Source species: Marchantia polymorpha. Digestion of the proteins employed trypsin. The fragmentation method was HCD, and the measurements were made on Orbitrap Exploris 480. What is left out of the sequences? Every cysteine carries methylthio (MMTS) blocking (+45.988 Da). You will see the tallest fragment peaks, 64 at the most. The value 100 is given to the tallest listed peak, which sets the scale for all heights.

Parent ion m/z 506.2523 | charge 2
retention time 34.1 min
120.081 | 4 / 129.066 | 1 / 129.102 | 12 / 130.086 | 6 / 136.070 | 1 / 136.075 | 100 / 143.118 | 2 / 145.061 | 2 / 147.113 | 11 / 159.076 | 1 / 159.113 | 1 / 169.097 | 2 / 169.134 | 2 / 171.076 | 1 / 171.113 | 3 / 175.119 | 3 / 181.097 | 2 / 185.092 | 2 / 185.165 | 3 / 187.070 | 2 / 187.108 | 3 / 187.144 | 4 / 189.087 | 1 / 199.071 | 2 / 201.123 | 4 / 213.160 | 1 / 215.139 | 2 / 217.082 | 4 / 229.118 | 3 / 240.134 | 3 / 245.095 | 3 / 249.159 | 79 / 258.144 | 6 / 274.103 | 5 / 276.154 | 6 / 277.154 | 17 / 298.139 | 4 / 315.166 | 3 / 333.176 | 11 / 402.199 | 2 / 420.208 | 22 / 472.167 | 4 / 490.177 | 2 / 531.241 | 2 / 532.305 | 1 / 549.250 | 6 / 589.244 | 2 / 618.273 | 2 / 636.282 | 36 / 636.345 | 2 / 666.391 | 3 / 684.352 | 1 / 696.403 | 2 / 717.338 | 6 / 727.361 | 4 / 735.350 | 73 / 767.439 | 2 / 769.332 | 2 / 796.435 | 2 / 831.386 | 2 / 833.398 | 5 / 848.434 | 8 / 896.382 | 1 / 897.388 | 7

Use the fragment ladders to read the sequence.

With m/z 506.2523 and charge 2+, the precursor has a neutral mass of 1010.490 Da.

Take water plus a proton (19.018) as the start and read the y series from the C-terminus:
y1 147.113: +128.095 = K
y2 276.154: +129.041 = E
y3 333.176: +57.022 = G
y4 420.208: +87.032 = S
y5 549.250: +129.042 = E
y6 636.282: +87.032 = S
y7 735.350: +99.068 = V
y8 848.434: +113.084 = L/I
From the last y ion to the intact peptide (MH+): 163.06 = Y

The peptide matched here is YIVSESGEK; its mass is calculated as 1010.492 Da. Caveat: nothing in these steps tells L from I.

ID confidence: 99%
Identified fragments:
m/z 147.113: y1
m/z 276.154: y2
m/z 333.176: y3
m/z 420.208: y4
m/z 549.250: y5
m/z 636.282: y6
m/z 735.350: y7
m/z 848.434: y8
m/z 277.154: b2
m/z 129.102: y1-H2O
m/z 130.086: y1-NH3
m/z 258.144: y2-H2O
m/z 315.166: y3-H2O
m/z 402.199: y4-H2O
m/z 531.241: y5-H2O
m/z 618.273: y6-H2O
m/z 717.338: y7-H2O
m/z 249.159: a2
m/z 145.061: internal SG
m/z 159.076: internal GE-CO
m/z 159.113: internal VS-CO
m/z 169.097: internal VS-H2O
m/z 185.165: internal IV-CO
m/z 187.070: internal GE
m/z 187.108: internal VS
m/z 189.087: internal SE-CO
m/z 199.071: internal SE-H2O
m/z 213.160: internal IV
m/z 217.082: internal SE
m/z 274.103: internal ESG
m/z 136.075: imm Y